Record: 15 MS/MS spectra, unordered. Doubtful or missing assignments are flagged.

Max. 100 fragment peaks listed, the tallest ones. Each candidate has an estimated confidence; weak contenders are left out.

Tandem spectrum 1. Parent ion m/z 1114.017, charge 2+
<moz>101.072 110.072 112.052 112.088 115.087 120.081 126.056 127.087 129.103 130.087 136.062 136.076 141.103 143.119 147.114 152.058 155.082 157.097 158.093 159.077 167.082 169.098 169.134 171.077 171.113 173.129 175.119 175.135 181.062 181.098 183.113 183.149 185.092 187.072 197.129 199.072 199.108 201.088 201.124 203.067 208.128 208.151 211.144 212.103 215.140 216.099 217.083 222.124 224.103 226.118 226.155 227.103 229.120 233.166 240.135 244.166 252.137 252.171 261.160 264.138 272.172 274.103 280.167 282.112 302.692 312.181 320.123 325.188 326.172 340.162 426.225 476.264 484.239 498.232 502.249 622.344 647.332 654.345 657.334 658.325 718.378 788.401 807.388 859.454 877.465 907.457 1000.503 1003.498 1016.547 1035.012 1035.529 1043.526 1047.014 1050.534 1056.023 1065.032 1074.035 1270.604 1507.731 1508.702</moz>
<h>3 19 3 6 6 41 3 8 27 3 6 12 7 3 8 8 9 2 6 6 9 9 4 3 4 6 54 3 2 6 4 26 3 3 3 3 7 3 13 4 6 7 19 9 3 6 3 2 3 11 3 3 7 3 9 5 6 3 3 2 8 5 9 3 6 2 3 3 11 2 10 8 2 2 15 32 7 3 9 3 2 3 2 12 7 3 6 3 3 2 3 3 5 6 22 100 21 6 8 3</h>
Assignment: ESVSFYNTVSRPAS(ph)PVGGHR (55%); ESVS(ph)FYNTVSRPASPVGGHR (15%); ESVSFYNTVS(ph)RPASPVGGHR (15%)
The site of the modification is ambiguous.
Annotated peaks (best match):
110.072: imm. H
112.088: imm. R-NH3
120.081: imm. F
136.076: imm. Y
158.093: y1-NH3
175.119: y1
199.072: b2-H2O
217.083: b2
312.181: y2
426.225: y4
622.344: y6
859.454: y9-H3PO4
907.457: y17-H3PO4²⁺
1000.503: y19-H3PO4²⁺
1065.032: prec-H3PO4²⁺
1270.604: b11
1507.731: b14-H3PO4

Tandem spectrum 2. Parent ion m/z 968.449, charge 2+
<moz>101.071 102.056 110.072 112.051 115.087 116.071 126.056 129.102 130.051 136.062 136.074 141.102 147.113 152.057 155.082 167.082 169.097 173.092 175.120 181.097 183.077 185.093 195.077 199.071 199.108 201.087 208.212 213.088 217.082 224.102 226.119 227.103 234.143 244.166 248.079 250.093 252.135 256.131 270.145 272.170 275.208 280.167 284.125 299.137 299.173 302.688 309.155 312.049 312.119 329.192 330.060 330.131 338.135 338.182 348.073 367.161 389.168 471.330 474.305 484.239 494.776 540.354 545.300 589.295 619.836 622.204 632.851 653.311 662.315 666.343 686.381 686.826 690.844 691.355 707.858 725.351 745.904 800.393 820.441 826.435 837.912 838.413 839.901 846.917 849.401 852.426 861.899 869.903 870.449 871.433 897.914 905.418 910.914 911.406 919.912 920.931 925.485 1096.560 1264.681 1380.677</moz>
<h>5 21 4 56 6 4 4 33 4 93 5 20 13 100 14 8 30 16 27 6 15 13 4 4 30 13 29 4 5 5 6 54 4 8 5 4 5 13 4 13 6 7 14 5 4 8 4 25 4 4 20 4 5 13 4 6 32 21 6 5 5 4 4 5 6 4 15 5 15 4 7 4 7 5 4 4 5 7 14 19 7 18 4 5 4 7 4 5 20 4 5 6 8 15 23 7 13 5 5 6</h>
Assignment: EAEPEPASEVASTS(ph)PVKK (70%); EAEPEPASEVAS(ph)TSPVKK (10%)
The site of the modification is ambiguous.
Annotated peaks (best match):
102.056: a1
129.102: y1-H2O
147.113: y1
173.092: a2
183.077: b2-H2O
201.087: b2
275.208: y2
312.119: b3-H2O
330.131: b3
471.330: y4
540.354: y5-H3PO4
690.844: y13²⁺
1380.677: y13

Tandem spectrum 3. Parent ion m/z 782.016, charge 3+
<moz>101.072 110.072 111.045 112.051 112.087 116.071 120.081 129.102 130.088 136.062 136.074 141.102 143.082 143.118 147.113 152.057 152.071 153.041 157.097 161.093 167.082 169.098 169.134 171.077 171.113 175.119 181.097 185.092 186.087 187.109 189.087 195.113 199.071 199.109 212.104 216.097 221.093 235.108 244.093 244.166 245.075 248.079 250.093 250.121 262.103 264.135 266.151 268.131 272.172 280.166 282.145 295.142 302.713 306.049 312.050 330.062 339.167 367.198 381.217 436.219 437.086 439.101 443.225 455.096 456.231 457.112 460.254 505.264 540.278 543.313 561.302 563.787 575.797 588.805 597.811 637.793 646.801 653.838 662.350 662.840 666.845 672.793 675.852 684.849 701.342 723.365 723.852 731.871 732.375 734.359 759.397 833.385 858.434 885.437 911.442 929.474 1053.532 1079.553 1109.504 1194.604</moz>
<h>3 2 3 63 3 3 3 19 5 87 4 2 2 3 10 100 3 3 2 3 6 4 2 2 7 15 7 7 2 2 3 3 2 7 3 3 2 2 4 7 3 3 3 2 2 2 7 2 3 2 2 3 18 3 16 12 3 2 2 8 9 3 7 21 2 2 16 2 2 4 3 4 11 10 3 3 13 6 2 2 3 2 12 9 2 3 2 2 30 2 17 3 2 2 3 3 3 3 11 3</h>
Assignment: TSSGM(ox)SPTVTSPPATS(ph)PTTPSTR (75%); TSSGM(ox)SPTVTSPPAT(ph)SPTTPSTR (10%)
The site of the modification is ambiguous.
Annotated peaks (best match):
112.087: imm. R-NH3
161.093: a2
171.077: b2-H2O
175.119: y1
189.087: b2
443.225: y4-NH3
460.254: y4
561.302: y5
597.811: y12-H3PO4²⁺
637.793: y12-H2O²⁺
646.801: y12²⁺
662.350: y6
759.397: y7
929.474: y9-H3PO4

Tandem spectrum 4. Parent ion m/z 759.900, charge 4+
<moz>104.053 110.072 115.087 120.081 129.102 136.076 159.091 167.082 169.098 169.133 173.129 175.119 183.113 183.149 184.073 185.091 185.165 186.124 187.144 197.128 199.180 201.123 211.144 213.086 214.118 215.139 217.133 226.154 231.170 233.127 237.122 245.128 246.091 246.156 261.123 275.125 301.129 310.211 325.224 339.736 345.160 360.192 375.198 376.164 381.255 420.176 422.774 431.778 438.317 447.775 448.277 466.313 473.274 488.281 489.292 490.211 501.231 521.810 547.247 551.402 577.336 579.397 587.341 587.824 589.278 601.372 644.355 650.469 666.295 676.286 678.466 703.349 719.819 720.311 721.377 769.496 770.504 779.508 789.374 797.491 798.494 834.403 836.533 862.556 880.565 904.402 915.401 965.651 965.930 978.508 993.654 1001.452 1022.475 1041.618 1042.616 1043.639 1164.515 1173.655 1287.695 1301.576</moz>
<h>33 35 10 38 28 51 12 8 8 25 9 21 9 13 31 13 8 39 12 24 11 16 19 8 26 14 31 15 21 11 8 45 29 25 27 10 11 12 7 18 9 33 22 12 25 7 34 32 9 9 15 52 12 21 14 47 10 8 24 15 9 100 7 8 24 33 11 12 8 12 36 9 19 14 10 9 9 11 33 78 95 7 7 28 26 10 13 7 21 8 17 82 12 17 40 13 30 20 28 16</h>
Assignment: RVPIIVTTLLTYLDHHYPDLEGDEAR (99%)
Order taken from the database: R1-I4, Y12-D14, G22-D23
Annotated peaks:
110.072: imm. H
120.081: b2-NH3²⁺
136.076: imm. Y
175.119: y1
246.156: y2
310.211: int(VPI)
339.736: b6²⁺
375.198: y3
381.255: b7-H2O²⁺
431.778: b8-H2O²⁺
438.317: a4
466.313: b4
501.231: y9²⁺
547.247: y5
551.402: a5
579.397: b5
650.469: a6
676.286: y6
678.466: b6
719.819: y12²⁺
779.508: b7
789.374: y7
862.556: b8-H2O
880.565: b8
904.402: y8
915.401: y15²⁺
965.651: a9
965.930: y16²⁺
993.654: b9
1001.452: y9
1022.475: y17²⁺
1164.515: y10
1301.576: y11

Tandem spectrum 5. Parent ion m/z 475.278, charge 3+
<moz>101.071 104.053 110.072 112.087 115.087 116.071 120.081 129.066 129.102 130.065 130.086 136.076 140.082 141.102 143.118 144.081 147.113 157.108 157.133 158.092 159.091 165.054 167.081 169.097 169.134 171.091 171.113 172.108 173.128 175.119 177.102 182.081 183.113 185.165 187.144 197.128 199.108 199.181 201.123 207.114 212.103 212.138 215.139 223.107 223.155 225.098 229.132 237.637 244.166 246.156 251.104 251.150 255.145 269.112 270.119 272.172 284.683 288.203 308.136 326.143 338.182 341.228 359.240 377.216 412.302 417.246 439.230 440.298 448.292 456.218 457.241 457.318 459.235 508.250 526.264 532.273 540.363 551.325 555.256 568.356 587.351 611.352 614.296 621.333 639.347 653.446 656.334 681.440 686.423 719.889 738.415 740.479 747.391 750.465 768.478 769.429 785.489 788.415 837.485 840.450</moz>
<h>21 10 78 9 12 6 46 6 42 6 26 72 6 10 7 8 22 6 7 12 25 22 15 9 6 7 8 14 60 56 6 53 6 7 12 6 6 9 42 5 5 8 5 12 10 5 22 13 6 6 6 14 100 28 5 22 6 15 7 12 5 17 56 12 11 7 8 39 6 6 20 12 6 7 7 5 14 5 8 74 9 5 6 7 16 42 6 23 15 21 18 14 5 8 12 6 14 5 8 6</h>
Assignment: SLTSHLVVIPTTR (99%)
Order taken from the database: S1-L2, T3-H5
Annotated peaks:
110.072: imm. H
112.087: imm. R-NH3
157.108: y1-H2O
158.092: y1-NH3
173.128: a2
175.119: y1
183.113: b2-H2O
201.123: b2
237.637: y4²⁺
338.182: int(SHL)
377.216: y3
439.230: int(LTSH)
457.241: y4-NH3
508.250: b5-H2O
526.264: b5
587.351: y5
611.352: a6
621.333: b6-H2O
639.347: b6
686.423: y6
738.415: b7
785.489: y7
837.485: b8

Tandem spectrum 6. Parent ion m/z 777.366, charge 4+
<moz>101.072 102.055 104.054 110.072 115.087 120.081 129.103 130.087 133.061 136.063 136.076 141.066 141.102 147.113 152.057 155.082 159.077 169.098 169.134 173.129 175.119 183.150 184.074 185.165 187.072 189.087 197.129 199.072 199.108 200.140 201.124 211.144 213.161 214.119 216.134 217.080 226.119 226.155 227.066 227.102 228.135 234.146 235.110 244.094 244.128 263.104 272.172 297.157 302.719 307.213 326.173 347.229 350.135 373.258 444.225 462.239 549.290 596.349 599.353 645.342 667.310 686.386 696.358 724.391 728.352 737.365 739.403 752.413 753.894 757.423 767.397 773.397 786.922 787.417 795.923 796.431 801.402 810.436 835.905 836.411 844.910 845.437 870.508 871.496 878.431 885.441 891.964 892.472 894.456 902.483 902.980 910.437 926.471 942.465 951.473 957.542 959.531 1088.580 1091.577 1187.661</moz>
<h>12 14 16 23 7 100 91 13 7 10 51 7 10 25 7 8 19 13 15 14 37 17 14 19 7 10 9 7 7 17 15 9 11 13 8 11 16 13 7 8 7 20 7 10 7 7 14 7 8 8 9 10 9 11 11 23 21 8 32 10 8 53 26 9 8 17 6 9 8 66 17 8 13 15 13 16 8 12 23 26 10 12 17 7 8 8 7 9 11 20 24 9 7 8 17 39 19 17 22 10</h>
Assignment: TGSGS(ph)DKPLPLRPMSLYSEDQAFSDLSK (30%); TGS(ph)GSDKPLPLRPMSLYSEDQAFSDLSK (30%); TGSGSDKPLPLRPMS(ph)LYSEDQAFSDLSK (20%)
The site of the modification is ambiguous.
Annotated peaks (best match):
101.072: imm. Q
102.055: imm. E
104.054: imm. M
120.081: imm. F
129.103: y1-H2O
130.087: y1-NH3
136.076: imm. Y
141.066: b2-H2O
147.113: y1
159.077: b2
216.134: y2-H2O
234.146: y2
347.229: y3
350.135: int(FSD)
549.290: y5
696.358: y6
753.894: b15-H3PO4²⁺
767.397: y7
810.436: b16-H3PO4²⁺
878.431: y8-NH3
891.964: b17-H3PO4²⁺
892.472: b17-H3PO4²⁺ iso1

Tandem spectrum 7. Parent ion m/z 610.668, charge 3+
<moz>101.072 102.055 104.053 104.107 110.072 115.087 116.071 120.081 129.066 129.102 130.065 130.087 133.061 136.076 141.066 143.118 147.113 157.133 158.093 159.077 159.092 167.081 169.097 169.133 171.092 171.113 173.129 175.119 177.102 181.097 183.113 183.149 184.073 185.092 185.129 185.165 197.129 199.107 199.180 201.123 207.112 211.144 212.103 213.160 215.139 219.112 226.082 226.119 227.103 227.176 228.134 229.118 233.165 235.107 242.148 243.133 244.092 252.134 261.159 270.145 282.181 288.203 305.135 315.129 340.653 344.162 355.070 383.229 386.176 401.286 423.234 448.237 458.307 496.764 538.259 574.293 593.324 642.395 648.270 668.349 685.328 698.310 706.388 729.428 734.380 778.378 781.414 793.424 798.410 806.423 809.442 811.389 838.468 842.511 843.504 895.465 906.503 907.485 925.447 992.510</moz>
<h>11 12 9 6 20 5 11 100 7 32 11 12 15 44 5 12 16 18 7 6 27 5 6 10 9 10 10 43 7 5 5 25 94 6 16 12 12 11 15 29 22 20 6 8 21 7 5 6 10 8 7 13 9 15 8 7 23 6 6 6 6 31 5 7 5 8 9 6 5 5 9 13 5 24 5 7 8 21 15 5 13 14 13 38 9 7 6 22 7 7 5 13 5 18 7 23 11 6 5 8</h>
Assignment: DQANPTALLLSGTM(ox)LLR (90%)
Order taken from the database: D1-Q2, N4-A7, G12-M14
Annotated peaks:
101.072: imm. Q
104.053: imm. M
158.093: y1-NH3
175.119: y1
226.082: b2-H2O
244.092: b2
288.203: y2
315.129: b3
401.286: y3
642.395: y6-CH4SO
698.310: b7
706.388: y6
729.428: y7-CH4SO
793.424: y7
811.389: b8
842.511: y8-CH4SO
906.503: y8

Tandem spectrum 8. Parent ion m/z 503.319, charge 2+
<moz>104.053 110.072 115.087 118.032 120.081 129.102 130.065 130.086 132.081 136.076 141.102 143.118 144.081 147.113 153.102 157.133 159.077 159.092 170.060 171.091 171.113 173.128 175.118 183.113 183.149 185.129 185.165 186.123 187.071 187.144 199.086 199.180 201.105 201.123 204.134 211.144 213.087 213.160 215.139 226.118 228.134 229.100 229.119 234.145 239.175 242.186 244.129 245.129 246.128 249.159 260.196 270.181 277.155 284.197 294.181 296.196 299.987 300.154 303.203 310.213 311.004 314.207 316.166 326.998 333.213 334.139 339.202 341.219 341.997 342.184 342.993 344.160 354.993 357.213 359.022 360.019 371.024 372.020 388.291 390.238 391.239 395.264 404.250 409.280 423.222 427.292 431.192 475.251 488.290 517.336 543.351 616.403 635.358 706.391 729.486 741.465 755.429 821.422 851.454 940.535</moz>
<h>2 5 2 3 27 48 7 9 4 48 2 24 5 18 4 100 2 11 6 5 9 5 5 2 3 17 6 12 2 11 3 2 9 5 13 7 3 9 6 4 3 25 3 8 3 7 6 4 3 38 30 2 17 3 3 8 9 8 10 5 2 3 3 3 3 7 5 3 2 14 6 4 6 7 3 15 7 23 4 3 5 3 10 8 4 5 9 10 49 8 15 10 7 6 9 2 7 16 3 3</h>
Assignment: LYLVLTVGK (99%)
Order taken from the database: L1-Y2
Annotated peaks:
129.102: y1-H2O
130.086: y1-NH3
136.076: imm. Y
147.113: y1
186.123: y2-H2O
204.134: y2
249.159: a2
277.155: b2
303.203: y3
390.238: b3
404.250: y4
517.336: y5
616.403: y6
729.486: y7

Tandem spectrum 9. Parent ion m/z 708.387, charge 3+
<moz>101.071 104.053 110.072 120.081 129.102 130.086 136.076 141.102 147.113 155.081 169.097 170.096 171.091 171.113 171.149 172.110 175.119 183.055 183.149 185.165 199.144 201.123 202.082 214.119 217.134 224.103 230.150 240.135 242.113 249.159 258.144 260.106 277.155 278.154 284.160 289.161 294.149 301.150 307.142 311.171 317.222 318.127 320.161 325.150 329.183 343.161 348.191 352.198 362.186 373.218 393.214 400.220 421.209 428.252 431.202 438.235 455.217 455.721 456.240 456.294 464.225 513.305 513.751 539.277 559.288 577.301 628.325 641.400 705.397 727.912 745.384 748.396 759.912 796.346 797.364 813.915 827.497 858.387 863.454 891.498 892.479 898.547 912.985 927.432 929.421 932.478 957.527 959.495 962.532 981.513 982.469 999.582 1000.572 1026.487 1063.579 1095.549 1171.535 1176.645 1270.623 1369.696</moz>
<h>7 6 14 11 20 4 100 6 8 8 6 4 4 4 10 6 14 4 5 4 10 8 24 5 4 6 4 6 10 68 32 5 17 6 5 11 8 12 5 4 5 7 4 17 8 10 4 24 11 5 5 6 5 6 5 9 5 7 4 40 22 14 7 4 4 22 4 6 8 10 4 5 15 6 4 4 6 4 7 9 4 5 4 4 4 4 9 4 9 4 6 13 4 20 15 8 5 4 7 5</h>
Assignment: YLSGLAPGSTITASVKPSVM(ox)K (99%)
Order taken from the database: Y1-L2, S3-G4, L5-A6, P7-I11, S14-V15, P17-S18
Annotated peaks:
104.053: imm. M
129.102: y1-H2O
130.086: y1-NH3
136.076: imm. Y
147.113: y1
224.103: int(PGS-H2O)
230.150: y2-CH4SO
240.135: int(LSG-H2O)
242.113: int(PGS)
249.159: a2
258.144: int(LSG)
277.155: b2
284.160: int(PSV)
294.149: y2
329.183: int(SGLA)
343.161: int(PGST)
393.214: y3
421.209: b4
513.305: y5-CH4SO
559.288: y5-H2O
577.301: y5
641.400: y6-CH4SO
705.397: y6
727.912: y15-CH4SO²⁺
759.912: y15²⁺
827.497: y8-CH4SO
891.498: y8
962.532: y9
999.582: y10-CH4SO
1063.579: y10

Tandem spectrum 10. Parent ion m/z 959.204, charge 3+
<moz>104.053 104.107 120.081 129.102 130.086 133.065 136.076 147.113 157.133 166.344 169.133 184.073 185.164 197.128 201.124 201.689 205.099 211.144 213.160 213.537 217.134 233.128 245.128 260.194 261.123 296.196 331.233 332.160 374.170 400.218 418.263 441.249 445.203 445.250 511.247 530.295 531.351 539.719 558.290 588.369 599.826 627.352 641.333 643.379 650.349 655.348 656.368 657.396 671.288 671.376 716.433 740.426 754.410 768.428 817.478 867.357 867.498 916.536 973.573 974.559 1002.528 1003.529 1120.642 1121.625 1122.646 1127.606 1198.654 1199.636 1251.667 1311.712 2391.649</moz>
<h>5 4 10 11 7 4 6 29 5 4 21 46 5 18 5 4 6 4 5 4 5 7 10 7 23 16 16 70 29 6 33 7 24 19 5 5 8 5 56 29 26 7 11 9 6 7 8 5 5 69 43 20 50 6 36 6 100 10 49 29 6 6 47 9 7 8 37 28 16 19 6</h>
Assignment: PVPFEALIPYAIIVTMFGVTGAGLSAIK (99%)
Order taken from the database: P1-V2, P3-F4, E5-A6, P9-Y10, I13-T15, G21-A22
Annotated peaks:
104.053: imm. M
120.081: imm. F
129.102: y1-H2O
130.086: y1-NH3
136.076: imm. Y
147.113: y1
169.133: a2
185.164: int(IV-CO)
197.128: b2
201.124: y4-NH3²⁺
205.099: int(FG)
211.144: int(IP)
213.160: int(IV)
217.134: int(PF-CO)
233.128: int(PY-CO)
245.128: int(PF)
260.194: y2
261.123: int(PY)
331.233: y3
332.160: int(PYA)
374.170: int(PFE)
418.263: y4
441.249: b4
445.250: int(IVTM)
531.351: y5
558.290: int(PFEAL)
588.369: y6
641.333: b6
657.396: int(PYAIIV)
671.376: int(PFEALI)
716.433: y8
754.410: b7
817.478: y9
867.498: b8
916.536: y10
973.573: y11
1120.642: y12
1127.606: b10
1198.654: b11
1251.667: y13
1311.712: b12

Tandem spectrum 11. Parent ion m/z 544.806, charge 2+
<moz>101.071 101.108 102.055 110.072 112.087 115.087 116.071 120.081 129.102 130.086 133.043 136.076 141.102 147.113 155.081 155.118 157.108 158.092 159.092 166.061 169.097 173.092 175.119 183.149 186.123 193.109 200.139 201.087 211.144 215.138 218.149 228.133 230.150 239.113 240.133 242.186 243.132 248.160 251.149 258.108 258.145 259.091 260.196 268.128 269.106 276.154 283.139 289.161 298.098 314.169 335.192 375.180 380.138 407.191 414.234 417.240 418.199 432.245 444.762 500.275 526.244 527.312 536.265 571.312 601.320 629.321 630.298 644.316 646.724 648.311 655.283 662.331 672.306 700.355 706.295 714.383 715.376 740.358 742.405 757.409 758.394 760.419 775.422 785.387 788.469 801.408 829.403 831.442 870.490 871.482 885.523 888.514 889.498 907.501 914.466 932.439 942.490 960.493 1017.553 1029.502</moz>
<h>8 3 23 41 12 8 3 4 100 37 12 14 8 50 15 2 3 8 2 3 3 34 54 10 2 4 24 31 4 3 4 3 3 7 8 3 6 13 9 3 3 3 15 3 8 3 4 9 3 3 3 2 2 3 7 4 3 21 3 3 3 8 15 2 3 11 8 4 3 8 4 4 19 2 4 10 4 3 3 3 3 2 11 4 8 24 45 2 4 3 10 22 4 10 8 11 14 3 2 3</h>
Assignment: AELTREELK (90%)
Order taken from the database: T4-R5
Annotated peaks:
101.108: imm. K
102.055: imm. E
112.087: imm. R-NH3
129.102: y1-H2O
130.086: y1-NH3
147.113: y1
173.092: a2
201.087: b2
242.186: y2-H2O
260.196: y2
314.169: b3
444.762: y7²⁺
500.275: y4-H2O
571.312: b5
700.355: b6
757.409: y6-H2O
758.394: y6-NH3
775.422: y6
801.408: a7
829.403: b7
870.490: y7-H2O
871.482: y7-NH3
888.514: y7
942.490: b8
1017.553: y8

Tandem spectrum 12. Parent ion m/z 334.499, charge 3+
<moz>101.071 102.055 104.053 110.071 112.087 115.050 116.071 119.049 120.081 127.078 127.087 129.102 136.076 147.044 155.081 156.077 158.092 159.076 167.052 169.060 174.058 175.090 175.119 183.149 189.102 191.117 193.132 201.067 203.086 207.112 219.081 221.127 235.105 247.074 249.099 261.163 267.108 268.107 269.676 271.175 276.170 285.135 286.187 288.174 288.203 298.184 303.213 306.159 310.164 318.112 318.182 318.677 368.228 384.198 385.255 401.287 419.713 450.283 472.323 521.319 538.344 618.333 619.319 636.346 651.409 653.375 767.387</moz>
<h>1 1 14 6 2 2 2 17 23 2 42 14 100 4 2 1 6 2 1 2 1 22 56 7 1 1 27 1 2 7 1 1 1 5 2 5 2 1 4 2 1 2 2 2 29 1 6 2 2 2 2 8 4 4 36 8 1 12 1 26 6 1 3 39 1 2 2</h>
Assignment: YAMDAFKR (99%)
Order taken from the database: none
Annotated peaks:
104.053: imm. M
112.087: imm. R-NH3
120.081: imm. F
136.076: imm. Y
158.092: y1-NH3
175.090: int(AM-CO)
175.119: y1
203.086: int(AM)
207.112: a2
219.081: int(MD-CO)
235.105: b2
247.074: int(MD)
261.163: y4²⁺
276.170: int(FK)
286.187: y2-NH3
303.213: y2
310.164: y5-NH3²⁺
318.112: int(AMD)
318.677: y5²⁺
384.198: y6²⁺
419.713: y7²⁺
450.283: y3
521.319: y4
618.333: y5-H2O
619.319: y5-NH3
636.346: y5
767.387: y6

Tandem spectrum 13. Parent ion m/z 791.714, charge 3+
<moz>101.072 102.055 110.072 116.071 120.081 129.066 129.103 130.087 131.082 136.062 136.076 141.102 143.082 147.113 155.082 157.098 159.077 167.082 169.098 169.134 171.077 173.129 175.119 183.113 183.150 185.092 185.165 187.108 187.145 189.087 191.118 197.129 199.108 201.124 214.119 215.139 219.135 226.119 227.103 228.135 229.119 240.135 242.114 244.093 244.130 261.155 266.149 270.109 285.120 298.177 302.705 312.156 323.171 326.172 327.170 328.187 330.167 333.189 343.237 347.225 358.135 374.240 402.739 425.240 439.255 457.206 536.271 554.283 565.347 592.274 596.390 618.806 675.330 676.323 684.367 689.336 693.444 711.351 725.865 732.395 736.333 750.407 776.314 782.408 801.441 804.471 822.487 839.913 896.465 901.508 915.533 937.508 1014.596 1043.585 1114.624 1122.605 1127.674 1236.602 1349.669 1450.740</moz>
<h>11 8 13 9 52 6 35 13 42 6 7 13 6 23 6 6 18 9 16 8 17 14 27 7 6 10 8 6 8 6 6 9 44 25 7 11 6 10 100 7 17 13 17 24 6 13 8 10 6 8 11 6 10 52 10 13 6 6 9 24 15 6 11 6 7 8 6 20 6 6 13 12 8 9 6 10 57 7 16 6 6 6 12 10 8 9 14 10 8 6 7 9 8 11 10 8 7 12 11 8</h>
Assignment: SAPEVIDLTLS(ph)DDDEPPRPVK (98%)
Order taken from the database: S1-A2, P3-D13, P17-R18, P19-V20
Annotated peaks:
102.055: imm. E
129.103: y1-H2O
130.087: y1-NH3
131.082: a2
147.113: y1
159.077: b2
228.135: a3
312.156: int(DLT-H2O)
326.172: int(PEV)
328.187: int(VID)
330.167: int(DLT)
343.237: y3
347.225: y6²⁺
402.739: y7-H2O²⁺
439.255: int(PEVI)
554.283: int(PEVID)
596.390: y5
693.444: y6
725.865: y13-H3PO4²⁺
782.408: y14-H3PO4²⁺
804.471: y7-H2O
822.487: y7
839.913: y15-H3PO4²⁺
896.465: y16-H3PO4²⁺
937.508: y8
1349.669: y12-H3PO4

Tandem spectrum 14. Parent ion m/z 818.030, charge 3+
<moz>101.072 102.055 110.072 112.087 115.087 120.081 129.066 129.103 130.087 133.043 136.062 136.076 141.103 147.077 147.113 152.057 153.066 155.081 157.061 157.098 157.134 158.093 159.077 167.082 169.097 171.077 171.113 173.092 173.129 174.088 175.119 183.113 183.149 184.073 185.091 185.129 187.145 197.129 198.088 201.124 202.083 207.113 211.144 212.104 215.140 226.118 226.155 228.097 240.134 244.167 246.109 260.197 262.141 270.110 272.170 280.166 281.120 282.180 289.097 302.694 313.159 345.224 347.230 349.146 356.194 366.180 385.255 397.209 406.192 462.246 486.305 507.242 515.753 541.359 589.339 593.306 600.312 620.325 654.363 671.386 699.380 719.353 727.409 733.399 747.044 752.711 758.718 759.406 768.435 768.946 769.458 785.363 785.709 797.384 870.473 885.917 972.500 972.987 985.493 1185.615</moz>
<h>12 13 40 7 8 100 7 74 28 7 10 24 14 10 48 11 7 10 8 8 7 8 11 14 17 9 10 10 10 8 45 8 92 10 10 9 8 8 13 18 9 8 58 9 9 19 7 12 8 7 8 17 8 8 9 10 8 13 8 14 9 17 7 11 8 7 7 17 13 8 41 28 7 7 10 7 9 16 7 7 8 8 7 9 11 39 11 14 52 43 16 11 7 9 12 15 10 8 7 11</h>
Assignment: NSFLKDPTSS(ph)PNSAEGFMDSIK (40%); NSFLKDPTSSPNS(ph)AEGFMDSIK (20%); NSFLKDPTS(ph)SPNSAEGFMDSIK (15%); NSFLKDPT(ph)SSPNSAEGFMDSIK (5%)
The site of the modification is ambiguous.
Annotated peaks (best match):
102.055: imm. E
120.081: imm. F
129.103: y1-H2O
130.087: y1-NH3
147.113: y1
174.088: a2
184.073: b2-H2O
202.083: b2
260.197: y2
347.230: y3
349.146: b3
593.306: y5
785.363: prec-H3PO4³⁺
797.384: y7

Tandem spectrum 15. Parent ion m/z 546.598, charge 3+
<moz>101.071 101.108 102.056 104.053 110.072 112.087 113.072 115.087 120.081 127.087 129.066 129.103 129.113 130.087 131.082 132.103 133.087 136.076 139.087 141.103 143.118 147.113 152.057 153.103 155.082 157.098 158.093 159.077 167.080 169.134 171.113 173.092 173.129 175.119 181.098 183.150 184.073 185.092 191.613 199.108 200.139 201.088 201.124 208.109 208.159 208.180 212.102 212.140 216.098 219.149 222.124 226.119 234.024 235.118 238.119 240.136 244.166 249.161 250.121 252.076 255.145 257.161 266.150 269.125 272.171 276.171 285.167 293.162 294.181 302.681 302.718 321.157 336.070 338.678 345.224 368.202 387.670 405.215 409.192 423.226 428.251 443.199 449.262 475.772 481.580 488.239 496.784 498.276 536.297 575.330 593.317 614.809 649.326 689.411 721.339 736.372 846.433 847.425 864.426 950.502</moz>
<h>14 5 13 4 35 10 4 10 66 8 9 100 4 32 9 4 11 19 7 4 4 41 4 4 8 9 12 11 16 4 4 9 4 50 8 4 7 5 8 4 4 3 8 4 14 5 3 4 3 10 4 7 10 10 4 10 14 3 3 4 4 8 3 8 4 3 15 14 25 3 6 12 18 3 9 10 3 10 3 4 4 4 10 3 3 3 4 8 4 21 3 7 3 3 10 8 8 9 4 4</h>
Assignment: ARAS(ph)PAGTAAEPPHPK (85%)
Order taken from the database: A1-T8, A9-E11, P12-H14
Annotated peaks:
101.108: imm. K
102.056: imm. E
110.072: imm. H
112.087: imm. R-NH3
129.103: y1-H2O
129.113: imm. R
130.087: y1-NH3
147.113: y1
244.166: y2
368.202: b4-H3PO4
387.670: b8-H2O²⁺
536.297: b6-H3PO4
575.330: y5
593.317: b7-H3PO4
846.433: y8

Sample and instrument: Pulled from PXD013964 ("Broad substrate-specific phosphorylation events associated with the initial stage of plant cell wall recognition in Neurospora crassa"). Derived from Neurospora crassa. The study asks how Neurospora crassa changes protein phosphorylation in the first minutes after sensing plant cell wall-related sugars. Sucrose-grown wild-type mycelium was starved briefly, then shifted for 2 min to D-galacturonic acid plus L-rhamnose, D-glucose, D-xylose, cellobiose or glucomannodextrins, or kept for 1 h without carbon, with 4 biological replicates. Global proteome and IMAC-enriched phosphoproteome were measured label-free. Digested with trypsin. Tandem mass spectra were obtained on Q Exactive.